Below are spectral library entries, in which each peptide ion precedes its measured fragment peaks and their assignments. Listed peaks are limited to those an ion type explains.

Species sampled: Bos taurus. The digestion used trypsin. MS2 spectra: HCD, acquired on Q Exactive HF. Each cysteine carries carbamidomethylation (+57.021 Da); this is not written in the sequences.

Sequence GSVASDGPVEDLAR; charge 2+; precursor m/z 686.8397
175.119 443 y1
226.118 711 b3-H2O
244.129 505 b3
474.271 212 y4
799.435 999 y7
856.448 743 y8
971.471 401 y9
1058.508 706 y10
Confidence: high

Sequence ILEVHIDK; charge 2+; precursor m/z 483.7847
147.113 365 y1
199.180 999 a2
227.176 302 b2
375.224 113 y3
512.283 315 y4
722.382 162 y6-H2O
740.396 688 y6
853.480 471 y7
Confidence: fairly high